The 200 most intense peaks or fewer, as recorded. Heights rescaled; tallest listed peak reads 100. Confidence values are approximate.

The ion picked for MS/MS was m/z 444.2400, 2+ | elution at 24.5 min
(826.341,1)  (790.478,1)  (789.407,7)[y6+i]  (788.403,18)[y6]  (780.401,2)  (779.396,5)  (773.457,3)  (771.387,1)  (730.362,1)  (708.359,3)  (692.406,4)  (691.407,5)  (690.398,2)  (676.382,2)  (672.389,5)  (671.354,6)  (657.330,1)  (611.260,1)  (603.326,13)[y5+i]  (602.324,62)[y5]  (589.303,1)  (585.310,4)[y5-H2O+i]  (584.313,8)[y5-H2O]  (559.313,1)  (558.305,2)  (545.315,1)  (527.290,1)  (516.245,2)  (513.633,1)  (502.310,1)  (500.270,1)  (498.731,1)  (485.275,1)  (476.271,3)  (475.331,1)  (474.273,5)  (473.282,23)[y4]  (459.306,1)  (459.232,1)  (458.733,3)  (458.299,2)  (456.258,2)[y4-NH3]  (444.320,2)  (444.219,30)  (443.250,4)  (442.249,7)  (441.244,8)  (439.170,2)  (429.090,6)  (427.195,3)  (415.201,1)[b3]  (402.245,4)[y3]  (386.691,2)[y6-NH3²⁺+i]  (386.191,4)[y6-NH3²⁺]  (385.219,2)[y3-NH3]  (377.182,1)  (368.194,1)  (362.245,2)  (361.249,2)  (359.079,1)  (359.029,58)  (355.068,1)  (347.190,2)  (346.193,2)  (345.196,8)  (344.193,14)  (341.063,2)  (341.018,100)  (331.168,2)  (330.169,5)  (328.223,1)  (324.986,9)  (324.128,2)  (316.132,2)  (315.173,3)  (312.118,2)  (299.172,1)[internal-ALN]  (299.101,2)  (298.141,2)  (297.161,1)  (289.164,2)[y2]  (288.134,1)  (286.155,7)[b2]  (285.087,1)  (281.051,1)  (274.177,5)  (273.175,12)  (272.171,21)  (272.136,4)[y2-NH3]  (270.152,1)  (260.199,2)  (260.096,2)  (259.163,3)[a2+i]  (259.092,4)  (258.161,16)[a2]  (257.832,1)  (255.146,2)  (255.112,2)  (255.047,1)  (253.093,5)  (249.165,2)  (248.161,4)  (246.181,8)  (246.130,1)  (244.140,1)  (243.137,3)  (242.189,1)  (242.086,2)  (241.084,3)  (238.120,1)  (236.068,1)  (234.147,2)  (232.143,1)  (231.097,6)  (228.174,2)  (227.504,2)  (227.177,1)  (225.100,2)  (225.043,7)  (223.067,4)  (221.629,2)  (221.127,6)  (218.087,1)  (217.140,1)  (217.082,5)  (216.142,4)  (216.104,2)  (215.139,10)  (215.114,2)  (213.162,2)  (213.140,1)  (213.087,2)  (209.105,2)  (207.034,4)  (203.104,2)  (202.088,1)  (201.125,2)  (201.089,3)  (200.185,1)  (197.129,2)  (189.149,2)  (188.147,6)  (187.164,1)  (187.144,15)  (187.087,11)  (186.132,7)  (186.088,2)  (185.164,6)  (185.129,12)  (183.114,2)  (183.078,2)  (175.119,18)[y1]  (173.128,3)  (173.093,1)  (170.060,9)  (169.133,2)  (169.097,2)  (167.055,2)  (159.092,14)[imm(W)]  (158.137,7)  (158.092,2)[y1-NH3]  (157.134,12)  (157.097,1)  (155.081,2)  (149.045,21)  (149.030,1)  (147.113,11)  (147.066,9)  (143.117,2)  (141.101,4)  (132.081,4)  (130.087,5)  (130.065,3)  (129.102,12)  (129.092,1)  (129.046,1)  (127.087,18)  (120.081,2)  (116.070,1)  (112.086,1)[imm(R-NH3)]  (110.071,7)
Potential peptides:
* VWEALNR | 0.99
Modified residues: none
Elemental formula: C40H62N12O11
Calculated monoisotopic mass: 886.4661 Da
Mass error: -0.7 ppm
Matched intensity: 23%
Bond coverage: 6 of 6
Protein: Envoplakin (EVPL, E1B9N6)
Position in protein: 1523-1529
Organism: Bos taurus
Residues the ladder does not order: none

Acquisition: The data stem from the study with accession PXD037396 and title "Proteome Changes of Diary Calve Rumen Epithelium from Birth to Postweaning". The specimen is from Bos taurus. The digest was prepared with trypsin. How were the spectra acquired? On Q Exactive HF, using HCD.